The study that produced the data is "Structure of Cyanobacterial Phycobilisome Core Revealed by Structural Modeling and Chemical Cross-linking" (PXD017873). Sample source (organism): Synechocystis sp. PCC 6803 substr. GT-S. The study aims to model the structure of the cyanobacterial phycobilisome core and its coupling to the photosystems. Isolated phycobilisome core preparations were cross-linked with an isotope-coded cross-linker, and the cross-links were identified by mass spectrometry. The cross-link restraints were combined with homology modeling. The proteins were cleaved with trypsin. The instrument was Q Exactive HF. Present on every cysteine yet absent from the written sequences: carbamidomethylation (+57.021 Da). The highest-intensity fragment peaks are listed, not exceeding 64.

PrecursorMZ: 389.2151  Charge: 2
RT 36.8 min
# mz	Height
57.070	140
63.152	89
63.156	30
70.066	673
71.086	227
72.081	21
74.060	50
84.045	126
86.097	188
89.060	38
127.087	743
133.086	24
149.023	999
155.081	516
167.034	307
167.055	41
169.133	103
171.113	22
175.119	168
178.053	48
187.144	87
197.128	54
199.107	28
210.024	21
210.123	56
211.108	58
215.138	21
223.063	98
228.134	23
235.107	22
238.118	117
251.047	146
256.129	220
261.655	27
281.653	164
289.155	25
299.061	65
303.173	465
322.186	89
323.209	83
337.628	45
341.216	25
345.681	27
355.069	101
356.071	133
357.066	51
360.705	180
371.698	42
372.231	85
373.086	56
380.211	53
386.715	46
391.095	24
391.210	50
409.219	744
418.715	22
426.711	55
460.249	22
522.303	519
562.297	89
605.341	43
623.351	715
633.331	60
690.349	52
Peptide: GPTISFR
How sure: good
Lower-ranked matches: GPTLSFR, speculative
Leucine and isoleucine cannot be told apart here.
Modified residues: none
Molecular formula: C35H56N10O10
Calculated monoisotopic mass: 776.4181 Da
Precursor mass error: -3.1 ppm
Share of listed intensity explained: 60%
Bond coverage: 6 of 6
Residues the ladder does not order: none
Fragment assignments for the leading candidate:
Imm-P 70.066
Imm-T 74.060
Imm-L/I 86.097
a(2) 127.087
b(2) 155.081
internal PT-28 171.113
y(1) 175.119
internal TI-28 187.144
internal TI-18 197.128
internal PT 199.107
internal TI 215.138
a(3) 228.134
internal SF 235.107
b(3)-18 238.118
b(3) 256.129
y(4)(2+) 261.655
y(5)-18(2+) 303.173
y(2) 322.186
y(6)(2+) 360.705
p-18(2+) 380.211
y(3)-18 391.210
y(3) 409.219
y(4) 522.303
y(5)-18 605.341
y(5) 623.351